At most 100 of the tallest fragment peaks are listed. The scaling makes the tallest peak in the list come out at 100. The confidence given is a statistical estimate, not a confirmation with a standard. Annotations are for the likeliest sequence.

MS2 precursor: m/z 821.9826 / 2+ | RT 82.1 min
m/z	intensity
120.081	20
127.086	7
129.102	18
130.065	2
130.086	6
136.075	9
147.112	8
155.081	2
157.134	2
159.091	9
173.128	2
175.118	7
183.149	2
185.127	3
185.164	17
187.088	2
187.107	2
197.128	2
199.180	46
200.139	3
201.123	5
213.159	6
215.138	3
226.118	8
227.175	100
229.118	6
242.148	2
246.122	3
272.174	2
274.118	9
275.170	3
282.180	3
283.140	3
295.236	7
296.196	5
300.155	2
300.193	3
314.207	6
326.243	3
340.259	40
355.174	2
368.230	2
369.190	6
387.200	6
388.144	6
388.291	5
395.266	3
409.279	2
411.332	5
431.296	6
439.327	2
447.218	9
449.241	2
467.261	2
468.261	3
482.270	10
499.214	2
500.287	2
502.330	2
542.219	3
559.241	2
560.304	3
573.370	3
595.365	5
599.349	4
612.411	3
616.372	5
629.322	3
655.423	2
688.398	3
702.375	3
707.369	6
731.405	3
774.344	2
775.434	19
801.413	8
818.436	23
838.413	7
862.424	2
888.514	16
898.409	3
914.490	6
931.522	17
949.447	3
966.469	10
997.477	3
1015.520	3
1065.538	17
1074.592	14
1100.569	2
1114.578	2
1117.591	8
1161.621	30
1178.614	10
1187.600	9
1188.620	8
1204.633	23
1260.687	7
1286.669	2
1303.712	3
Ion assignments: {"y1+ +K": 147.112, "y3+ +K[Carbamyl]I": 431.296, "y4+ +A": 502.330, "y5+ +N": 616.372, "y6+ +D": 731.405, "y7+ +S": 818.436, "y8+ +I": 931.522, "y9+ +W": 1117.591, "y10+ +S": 1204.633, "y11+ +V": 1303.712, "b2+ +LL": 227.175, "b3+ +L": 340.259, "b4+ +V": 439.327, "y1-H2O+": 129.102, "y1-NH3+": 130.086, "y5-NH3+": 599.349, "y7-NH3+": 801.413, "y8-NH3+": 914.490, "y9-NH3+": 1100.569, "y10-NH3+": 1187.600, "y11-NH3+": 1286.669, "a2+": 199.180, "a4+": 411.332, "IS-CO internal": 173.128, "LV-CO internal": 185.164, "VS internal": 187.107, "IS internal": 201.123, "LV internal": 213.159, "SW-CO internal": 246.122, "SW internal": 274.118, "LVS-H2O internal": 282.180, "LVS internal": 300.193, "LLV internal": 326.243, "SWI-H2O internal": 369.190, "SWI internal": 387.200, "SDNA internal": 388.144, "imm W": 159.091}
Peptide: LLLVSWISDNAK[Carbamyl]IK
Probability: 0.85
Modifications: carbamylation on K12 | Elemental formula: C76H127N19O21 | Calculated monoisotopic mass: 1641.9454 Da | Intensity explained: 55% | Bonds covered: 11 of 13 | Protein match: ADF-H domain-containing protein (DPMN_093834, A0A9D4R1D6) | Neutral mass: 1641.951 Da | Residues whose order the peaks leave open: K12-I13

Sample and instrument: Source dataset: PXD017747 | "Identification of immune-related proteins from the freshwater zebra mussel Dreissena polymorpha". Biological source: Dreissena polymorpha. enzyme=trypsin. Source instrument: Q Exactive HF.